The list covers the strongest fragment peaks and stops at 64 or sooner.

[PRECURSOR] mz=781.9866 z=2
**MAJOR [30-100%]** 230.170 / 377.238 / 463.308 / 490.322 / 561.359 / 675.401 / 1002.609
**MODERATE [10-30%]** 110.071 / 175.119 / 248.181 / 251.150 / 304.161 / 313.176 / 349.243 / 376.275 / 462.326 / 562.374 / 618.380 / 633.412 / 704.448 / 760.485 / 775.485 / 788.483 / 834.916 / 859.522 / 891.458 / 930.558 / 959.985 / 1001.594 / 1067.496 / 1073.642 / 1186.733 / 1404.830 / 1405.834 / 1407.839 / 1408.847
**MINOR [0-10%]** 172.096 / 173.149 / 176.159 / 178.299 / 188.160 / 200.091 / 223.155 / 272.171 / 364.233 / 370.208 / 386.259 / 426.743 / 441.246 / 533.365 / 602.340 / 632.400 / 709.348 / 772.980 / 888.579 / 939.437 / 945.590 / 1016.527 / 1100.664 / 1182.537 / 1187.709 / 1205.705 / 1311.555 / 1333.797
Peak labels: 230.170 (cleaved tag), 349.243 (a1), 376.275 (y1), 377.238 (b1), 462.326 (a2), 463.308 (y2), 490.322 (b2), 533.365 (a3), 561.359 (b3), 618.380 (b4), 675.401 (b5), 772.980 (precursor-18^2), 945.590 (y8), 1002.609 (y9), 1073.642 (y10), 1100.664 (b10), 1186.733 (y11)
ID: [+229.1629]-FLAGGVAAAISK[+229.1629]
Match confidence: very strong, 99%
PTMs: a TMT 6/10/11-plex tag on the N-terminus and a TMT 6/10/11-plex tag on K12 | Chemical formula: C67[13C]8H125N15[15N]2O18 | Calculated mass: 1561.9598 Da | Share of listed intensity explained: 47% | Cleavages seen: 7 of 11 | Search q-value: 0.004 | Termini: one end was not made by the enzyme

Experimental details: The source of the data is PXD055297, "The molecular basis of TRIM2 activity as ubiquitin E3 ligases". Species listed for the study: Homo sapiens and Mus musculus. Sample conditions: method: TMT isobaric labelling, high pH reversed-phase fractionation, nanoLC-MS/MS DDA; fraction: fraction 7. The digest was prepared with trypsin. Ion dissociation was performed by HCD.